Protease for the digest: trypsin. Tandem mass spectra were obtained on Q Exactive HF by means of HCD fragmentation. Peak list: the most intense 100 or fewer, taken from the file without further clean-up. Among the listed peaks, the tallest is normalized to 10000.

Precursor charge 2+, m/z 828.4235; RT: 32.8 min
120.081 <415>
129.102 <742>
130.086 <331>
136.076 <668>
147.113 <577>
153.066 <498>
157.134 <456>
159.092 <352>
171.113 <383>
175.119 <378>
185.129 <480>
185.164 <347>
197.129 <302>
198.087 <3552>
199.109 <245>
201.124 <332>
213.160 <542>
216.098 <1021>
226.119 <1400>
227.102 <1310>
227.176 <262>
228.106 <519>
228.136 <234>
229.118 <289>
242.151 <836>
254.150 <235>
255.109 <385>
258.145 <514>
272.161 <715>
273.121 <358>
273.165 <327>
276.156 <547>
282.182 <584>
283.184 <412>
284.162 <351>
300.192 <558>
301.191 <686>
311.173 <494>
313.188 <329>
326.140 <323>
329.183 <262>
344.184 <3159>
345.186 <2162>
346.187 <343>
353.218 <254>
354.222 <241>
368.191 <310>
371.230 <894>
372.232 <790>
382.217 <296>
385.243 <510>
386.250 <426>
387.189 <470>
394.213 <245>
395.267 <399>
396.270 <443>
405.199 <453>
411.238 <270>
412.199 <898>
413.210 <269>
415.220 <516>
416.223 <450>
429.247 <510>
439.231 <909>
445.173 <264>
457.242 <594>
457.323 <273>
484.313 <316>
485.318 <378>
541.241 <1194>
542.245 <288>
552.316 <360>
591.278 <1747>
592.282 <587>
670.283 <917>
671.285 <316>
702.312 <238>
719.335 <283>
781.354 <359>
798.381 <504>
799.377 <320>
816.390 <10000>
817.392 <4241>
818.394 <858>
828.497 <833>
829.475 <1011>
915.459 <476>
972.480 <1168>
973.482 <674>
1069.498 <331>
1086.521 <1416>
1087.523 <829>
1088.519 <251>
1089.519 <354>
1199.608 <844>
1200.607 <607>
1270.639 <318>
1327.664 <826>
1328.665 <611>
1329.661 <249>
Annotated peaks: nothing assigned
Possible sequences: no confident match
Precursor neutral mass: 1654.832 Da